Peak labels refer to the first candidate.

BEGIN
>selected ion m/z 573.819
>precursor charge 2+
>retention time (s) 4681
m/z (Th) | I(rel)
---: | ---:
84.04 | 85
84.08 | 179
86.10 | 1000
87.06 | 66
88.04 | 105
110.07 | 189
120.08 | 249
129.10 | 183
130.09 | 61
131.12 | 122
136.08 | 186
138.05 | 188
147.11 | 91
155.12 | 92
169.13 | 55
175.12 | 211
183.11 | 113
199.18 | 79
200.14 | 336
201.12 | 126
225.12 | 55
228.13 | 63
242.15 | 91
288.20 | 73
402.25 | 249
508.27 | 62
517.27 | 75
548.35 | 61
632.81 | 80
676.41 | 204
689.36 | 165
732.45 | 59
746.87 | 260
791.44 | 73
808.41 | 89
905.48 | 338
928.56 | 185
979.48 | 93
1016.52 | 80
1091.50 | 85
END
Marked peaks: immonium L/I 86.10, y8 905.48, immonium F 120.08, y1 175.12, y6 676.41, immonium D 88.04, b2 242.15, immonium Q-NH3 84.04, y9-NH3 1016.52, y9++ 517.27, y2 288.20, y7 791.44, immonium N 87.06, y9-H2O++ 508.27, y4 548.35, b2-NH3 225.12
Ranked matches:
#1 IQNDGAFLLR (99%)
Explained intensity: 46%
Cleavages seen: 7 of 9
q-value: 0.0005
Protein match: Phosphoinositide phospholipase C (MEDL_50967, A0A8S3U4V6)
Organism: Mytilus edulis
Measured neutral mass: 1145.623 Da

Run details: The sample originates from Mytilus edulis. Sample conditions: material: digestive gland mitochondria; extract: phosphoprotein enrichment; treatment: normoxic control. Protease: trypsin. Source instrument: Q Exactive.